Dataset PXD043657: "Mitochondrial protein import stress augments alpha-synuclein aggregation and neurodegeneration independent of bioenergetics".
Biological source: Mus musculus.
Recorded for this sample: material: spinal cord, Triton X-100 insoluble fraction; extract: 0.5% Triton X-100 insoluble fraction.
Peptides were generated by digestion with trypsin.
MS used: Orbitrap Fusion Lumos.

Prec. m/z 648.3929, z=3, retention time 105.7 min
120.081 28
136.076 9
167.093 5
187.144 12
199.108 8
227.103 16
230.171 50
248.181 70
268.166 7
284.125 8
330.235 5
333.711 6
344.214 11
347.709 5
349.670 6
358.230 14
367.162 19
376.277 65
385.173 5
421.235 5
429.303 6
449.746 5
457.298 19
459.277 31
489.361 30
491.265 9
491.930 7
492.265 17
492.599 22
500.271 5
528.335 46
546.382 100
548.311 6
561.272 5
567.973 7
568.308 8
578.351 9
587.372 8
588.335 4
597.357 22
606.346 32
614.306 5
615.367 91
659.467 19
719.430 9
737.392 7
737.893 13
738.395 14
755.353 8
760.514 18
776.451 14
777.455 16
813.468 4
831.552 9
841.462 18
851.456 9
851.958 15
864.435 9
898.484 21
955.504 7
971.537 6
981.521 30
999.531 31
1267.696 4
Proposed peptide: (tmt)-NLASPEGTLATLGLK(tmt)
Assignment confidence: very high, 99%
PTMs: a TMT 6/10/11-plex tag on the N-terminus and a TMT 6/10/11-plex tag on K15; Formula: C81[13C]8H153N19[15N]2O26; Matched intensity: 57%; Bonds covered: 13 of 14; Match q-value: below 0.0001; Protein: DmX-like protein 2 (Dmxl2, Q8BPN8); Measured neutral mass: 1942.157 Da
Fragment assignments: {"y1": 376.277, "y2": 489.361, "y3": 546.382, "y4": 659.467, "y4^2": 330.235, "y5": 760.514, "y6": 831.552, "b1": 344.214, "b2": 457.298, "b3": 528.335, "b4": 615.367, "b6": 841.462, "b7": 898.484, "b8": 999.531, "b4-H2O": 597.357, "b8-H2O": 981.521, "a2": 429.303, "a4": 587.372, "a6": 813.468, "a8": 971.537, "int(PE-CO)": 199.108, "int(PE)": 227.103, "int(PEG)": 284.125, "int(ASPE)": 385.173, "cleaved tag": 230.171}